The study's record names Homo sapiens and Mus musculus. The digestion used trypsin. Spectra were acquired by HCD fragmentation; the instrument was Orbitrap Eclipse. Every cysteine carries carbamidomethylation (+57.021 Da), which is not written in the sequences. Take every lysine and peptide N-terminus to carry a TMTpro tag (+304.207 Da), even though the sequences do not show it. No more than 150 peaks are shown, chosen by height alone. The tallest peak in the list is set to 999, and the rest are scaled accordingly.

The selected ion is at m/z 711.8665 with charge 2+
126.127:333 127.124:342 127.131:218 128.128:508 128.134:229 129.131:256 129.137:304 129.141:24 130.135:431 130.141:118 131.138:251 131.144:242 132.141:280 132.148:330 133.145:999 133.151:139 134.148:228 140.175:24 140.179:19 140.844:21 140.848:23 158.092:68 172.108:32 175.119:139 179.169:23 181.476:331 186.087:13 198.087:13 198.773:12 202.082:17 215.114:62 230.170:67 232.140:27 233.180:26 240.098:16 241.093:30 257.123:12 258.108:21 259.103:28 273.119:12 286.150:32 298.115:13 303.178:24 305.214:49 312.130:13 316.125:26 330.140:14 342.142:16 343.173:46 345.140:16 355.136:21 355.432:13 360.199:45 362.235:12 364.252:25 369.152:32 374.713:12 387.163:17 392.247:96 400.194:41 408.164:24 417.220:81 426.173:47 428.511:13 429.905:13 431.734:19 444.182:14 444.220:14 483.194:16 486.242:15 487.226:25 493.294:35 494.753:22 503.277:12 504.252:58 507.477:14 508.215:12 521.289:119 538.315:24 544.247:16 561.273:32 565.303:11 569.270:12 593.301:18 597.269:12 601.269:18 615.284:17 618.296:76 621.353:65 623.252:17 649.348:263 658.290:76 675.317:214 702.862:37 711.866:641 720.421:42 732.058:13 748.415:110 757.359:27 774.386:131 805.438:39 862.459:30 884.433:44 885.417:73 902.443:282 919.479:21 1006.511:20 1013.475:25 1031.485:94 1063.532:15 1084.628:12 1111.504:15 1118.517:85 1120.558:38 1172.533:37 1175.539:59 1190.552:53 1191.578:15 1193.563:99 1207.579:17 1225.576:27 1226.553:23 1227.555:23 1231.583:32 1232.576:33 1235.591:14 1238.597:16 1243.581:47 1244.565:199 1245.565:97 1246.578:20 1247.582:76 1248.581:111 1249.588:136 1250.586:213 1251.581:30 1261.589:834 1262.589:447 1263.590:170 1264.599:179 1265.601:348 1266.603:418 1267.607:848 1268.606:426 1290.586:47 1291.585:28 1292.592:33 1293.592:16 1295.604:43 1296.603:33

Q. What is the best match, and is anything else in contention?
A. {"SEQVGGGSGGAGR": 0.99}

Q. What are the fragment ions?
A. 133.145 = tag reporter | 711.866 = p++ | 128.128 = tag reporter | 130.135 = tag reporter | 127.124 = tag reporter | 126.127 = tag reporter | 132.148 = tag reporter | 129.137 = tag reporter | 902.443 = y11 | 132.141 = tag reporter | 649.348 = b3 | 129.131 = tag reporter | 131.138 = tag reporter | 131.144 = tag reporter | 128.134 = tag reporter | 134.148 = tag reporter | 127.131 = tag reporter | 675.317 = y9 | 175.119 = y1 | 133.151 = tag reporter | 774.386 = y10 | 521.289 = b2 | 130.141 = tag reporter | 748.415 = b4 | 392.247 = b1 | 1031.485 = y12 | 417.220 = y5 | 658.290 = y9-NH3 | 618.296 = y8 | 885.417 = y11-NH3 | 158.092 = y1-NH3 | 621.353 = a3 | 215.114 = y2-NH3 | 504.252 = y6 | 305.214 = intact tag | 343.173 = y4-NH3 | 360.199 = y4 | 884.433 = y11-H2O | 720.421 = a4 | 400.194 = y5-NH3 | 805.438 = b5 | 1120.558 = b10 | 702.862 = p-H2O++ | 493.294 = a2 | 1232.576 = b12-NH3 13C | 286.150 = y3-NH3 | 1231.583 = b12-NH3 | 561.273 = y7 | 862.459 = b6 | 259.103 = int(GGGS) | 232.140 = y2 | 757.359 = y10-NH3 | 364.252 = a1 | 487.226 = y6-NH3 | 1013.475 = y12-H2O | 303.178 = y3 | 129.141 = tag reporter | 919.479 = b7 | 1006.511 = b8 | 601.269 = y8-NH3 | 202.082 = int(GGS) | 544.247 = y7-NH3 | 1063.532 = b9 | 486.242 = y6-H2O | 186.087 = int(GGA) | 503.277 = b2-H2O | 273.119 = int(SGGA)